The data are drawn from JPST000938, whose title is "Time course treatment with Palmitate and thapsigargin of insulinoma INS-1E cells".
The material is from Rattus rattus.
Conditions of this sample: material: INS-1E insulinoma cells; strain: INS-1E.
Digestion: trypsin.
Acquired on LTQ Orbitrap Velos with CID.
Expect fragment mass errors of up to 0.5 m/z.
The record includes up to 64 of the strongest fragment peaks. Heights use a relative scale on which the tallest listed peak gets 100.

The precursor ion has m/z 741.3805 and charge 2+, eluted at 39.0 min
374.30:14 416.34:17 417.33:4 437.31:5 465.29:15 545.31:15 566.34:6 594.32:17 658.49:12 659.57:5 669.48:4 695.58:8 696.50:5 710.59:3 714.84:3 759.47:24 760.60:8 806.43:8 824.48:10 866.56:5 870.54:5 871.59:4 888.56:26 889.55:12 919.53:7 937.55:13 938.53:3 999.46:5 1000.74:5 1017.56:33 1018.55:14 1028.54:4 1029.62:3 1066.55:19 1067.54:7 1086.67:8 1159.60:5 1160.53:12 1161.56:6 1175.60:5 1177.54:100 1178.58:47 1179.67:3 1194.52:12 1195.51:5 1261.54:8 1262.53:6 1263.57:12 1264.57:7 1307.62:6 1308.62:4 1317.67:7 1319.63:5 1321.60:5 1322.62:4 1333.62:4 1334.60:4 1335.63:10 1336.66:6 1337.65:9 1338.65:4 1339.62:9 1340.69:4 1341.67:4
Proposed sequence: [+304.2054]-C[+57.0215]EETIEQLR (very strong)
Theoretical neutral mass: 1480.7498 Da
Precursor error: -2.3 ppm
Cleavages seen: 8 of 8
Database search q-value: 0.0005
Marked peaks: 416.34 y3+, 417.33 y3+ M+1, 437.31 a1+, 465.29 b1+, 545.31 y4+, 566.34 a2+, 594.32 b2+, 658.49 y5+, 659.57 y5+ M+1, 759.47 y6+, 760.60 y6+ M+1, 806.43 b4-H2O+, 824.48 b4+, 870.54 y7-H2O+, 888.56 y7+, 889.55 y7+ M+1, 919.53 b5-H2O+, 937.55 b5+, 938.53 b5+ M+1, 999.46 y8-H2O+, 1017.56 y8+, 1018.55 y8+ M+1, 1066.55 b6+, 1067.54 b6+ M+1, 1177.54 b7-NH3+, 1178.58 b7-NH3+ M+1, 1194.52 b7+, 1195.51 b7+ M+1, 1307.62 b8+, 1308.62 b8+ M+1